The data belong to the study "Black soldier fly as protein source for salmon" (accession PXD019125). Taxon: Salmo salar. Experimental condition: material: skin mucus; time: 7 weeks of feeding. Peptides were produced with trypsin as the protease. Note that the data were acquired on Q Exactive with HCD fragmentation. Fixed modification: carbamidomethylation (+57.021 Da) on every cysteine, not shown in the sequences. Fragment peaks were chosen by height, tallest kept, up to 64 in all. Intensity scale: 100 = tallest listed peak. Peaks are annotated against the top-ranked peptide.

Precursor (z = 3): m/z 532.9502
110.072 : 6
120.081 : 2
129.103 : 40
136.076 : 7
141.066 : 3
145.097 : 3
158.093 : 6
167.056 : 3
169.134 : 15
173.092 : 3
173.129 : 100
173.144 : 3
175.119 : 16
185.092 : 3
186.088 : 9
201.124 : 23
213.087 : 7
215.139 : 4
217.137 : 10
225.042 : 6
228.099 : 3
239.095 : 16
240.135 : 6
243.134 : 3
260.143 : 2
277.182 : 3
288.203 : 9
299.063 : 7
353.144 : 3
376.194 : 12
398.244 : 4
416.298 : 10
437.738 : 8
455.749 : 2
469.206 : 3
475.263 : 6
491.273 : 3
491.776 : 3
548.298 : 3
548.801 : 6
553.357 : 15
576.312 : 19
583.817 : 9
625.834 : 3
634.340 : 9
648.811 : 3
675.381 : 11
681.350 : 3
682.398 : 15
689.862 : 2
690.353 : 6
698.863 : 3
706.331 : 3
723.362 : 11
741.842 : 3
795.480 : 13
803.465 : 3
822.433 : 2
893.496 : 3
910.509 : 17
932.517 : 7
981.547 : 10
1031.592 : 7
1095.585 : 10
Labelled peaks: 110.072 is imm. H | 145.097 is internal-TA-CO | 158.093 is y1-NH3 | 173.092 is internal-TA | 173.129 is a2 | 175.119 is y1 | 186.088 is internal-AN | 201.124 is b2 | 215.139 is internal-LE-CO | 243.134 is internal-LE | 277.182 is y4²⁺ | 288.203 is y2 | 398.244 is y6²⁺ | 416.298 is y3 | 491.273 is y8²⁺ | 491.776 is y8²⁺ isotope | 548.298 is y9²⁺ | 553.357 is y4 | 583.817 is y10²⁺ | 625.834 is y11-NH3²⁺ | 634.340 is y11²⁺ | 682.398 is y5 | 689.862 is y12-H2O²⁺ | 690.353 is y12-NH3²⁺ | 698.863 is y12²⁺ | 795.480 is y6 | 910.509 is y7 | 981.547 is y8 | 1095.585 is y9
Rank 1: SLETANADLEHKIR, 99%
Monoisotopic mass: 1595.8267 Da
Mass error: +1.3 ppm
Bonds covered: 12 of 13
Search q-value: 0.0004
Protein: Keratin, type I cytoskeletal 13 (LOC106600816, A0A1S3R829)
Protein positions: 111-124
Taxon: Salmo salar
Stretches of unproven order: S1-L2